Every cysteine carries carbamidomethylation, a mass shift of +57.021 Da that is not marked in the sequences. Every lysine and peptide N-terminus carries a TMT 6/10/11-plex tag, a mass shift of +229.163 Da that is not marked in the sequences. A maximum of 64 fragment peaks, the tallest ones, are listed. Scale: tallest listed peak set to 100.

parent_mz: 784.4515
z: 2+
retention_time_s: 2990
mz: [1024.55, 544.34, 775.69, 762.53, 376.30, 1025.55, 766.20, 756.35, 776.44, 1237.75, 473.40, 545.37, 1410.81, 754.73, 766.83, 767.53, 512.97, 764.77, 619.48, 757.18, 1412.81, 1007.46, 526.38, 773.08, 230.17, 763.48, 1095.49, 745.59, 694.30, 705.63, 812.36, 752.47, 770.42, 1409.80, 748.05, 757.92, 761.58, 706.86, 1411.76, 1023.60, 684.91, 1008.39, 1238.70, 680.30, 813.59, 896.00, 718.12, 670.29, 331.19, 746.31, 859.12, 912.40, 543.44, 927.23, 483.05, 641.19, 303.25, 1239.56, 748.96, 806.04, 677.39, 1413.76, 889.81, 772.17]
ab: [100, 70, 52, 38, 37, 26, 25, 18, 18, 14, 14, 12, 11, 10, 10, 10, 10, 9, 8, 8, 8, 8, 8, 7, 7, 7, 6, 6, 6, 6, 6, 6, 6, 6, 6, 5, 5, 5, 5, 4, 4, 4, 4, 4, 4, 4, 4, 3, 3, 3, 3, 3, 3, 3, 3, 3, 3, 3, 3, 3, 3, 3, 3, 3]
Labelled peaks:
303.25  a1
331.19  b1
376.30  y1
473.40  y2
512.97  b7^2
526.38  y3-H2O
544.34  y3
545.37  y3 M+1
619.48  y9^2
756.35  y5
757.18  y5 M+1
775.69  p-H2O^2
812.36  b5
1007.46  b7-NH3
1008.39  b7-NH3 M+1
1024.55  b7
1025.55  b7 M+1
1095.49  b8
1237.75  y9
1238.70  y9 M+1
Rank 1: TPNNRPDAPK
ID confidence: 99%
Elemental formula: C62[13C]8H116N18[15N]2O20
Calculated mass: 1566.8884 Da
Cleavages seen: 5 of 9
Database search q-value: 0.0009
Observed mass: 1566.888 Da

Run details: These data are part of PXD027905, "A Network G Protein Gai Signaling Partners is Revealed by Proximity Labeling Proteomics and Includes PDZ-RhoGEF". The analysed material came from Homo sapiens. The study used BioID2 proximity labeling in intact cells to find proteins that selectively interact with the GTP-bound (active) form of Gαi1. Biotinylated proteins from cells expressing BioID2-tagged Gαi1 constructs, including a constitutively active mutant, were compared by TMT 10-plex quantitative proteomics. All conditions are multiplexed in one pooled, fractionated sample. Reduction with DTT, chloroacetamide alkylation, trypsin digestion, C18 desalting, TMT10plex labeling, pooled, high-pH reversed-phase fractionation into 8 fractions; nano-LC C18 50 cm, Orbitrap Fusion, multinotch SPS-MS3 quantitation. Cleavage enzyme: trypsin. The instrument in this experiment was Orbitrap Fusion; ions were fragmented by CID. MS2 resolution: low (0.5 m/z tolerance).